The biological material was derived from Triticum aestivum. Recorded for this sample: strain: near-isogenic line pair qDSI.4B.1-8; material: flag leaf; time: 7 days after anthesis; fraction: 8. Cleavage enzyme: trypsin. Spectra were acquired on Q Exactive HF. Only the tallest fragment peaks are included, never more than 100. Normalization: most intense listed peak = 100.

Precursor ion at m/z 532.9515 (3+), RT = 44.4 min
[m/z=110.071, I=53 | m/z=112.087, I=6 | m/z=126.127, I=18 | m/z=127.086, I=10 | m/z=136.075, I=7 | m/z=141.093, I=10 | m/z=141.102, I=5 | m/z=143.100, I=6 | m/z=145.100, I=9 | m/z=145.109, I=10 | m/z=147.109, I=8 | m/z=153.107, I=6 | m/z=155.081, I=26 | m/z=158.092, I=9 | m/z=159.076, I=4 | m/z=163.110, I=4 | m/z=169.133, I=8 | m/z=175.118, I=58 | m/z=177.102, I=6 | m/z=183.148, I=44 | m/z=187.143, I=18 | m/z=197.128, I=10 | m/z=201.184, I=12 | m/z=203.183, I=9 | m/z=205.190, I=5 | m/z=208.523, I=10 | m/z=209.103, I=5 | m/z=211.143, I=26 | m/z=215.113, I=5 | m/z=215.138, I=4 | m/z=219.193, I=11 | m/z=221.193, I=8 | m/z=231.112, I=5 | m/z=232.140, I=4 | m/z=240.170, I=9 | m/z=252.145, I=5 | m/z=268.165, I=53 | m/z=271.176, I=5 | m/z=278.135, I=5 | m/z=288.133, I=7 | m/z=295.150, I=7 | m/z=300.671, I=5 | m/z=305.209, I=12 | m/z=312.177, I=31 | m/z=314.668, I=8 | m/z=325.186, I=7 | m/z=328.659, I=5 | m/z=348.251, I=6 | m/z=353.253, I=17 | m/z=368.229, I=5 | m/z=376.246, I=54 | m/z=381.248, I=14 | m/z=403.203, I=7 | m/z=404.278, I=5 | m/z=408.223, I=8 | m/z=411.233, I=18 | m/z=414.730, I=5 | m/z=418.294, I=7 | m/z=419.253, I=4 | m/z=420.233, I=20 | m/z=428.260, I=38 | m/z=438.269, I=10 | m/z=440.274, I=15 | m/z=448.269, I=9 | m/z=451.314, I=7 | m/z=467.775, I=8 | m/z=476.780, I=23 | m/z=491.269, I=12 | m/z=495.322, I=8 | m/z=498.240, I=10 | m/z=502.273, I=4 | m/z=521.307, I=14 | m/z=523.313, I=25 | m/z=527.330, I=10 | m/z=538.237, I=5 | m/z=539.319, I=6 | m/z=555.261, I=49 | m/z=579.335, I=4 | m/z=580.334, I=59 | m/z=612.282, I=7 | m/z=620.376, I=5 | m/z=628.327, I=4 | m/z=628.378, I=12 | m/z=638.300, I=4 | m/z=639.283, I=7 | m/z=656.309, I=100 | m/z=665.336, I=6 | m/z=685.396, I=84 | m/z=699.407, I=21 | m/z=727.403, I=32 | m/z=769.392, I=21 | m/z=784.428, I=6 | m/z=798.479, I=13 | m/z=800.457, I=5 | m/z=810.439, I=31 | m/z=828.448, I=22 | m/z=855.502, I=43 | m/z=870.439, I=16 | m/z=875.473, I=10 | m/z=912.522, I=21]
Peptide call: [+304.2054]-AFGFTITGGEHR (99%)
PTMs: an iTRAQ 8-plex tag on the N-terminus | Elemental formula: C65[13C]7H109N20[15N]O20 | Matched intensity: 43% | Measured neutral mass: 1595.833 Da | Order not shown by the fragments: G9-E10
Fragment annotation:
imm H: 110.071
imm R-NH3: 112.087
y1-NH3+: 158.092
y1+: 175.118
y5++: 278.135
y2-NH3+: 295.150
cleaved tag: 305.209
y2+: 312.177
y6++: 328.659
a1+: 348.251
b1+: 376.246
a2+: 495.322
y4+: 498.240
b2+: 523.313
y5-NH3+: 538.237
y5+: 555.261
b3+: 580.334
y6-H2O+: 638.300
y6-NH3+: 639.283
y6+: 656.309
a4+: 699.407
b4+: 727.403
y7+: 769.392
a5+: 800.457
b5-H2O+: 810.439
b5+: 828.448
y8+: 870.439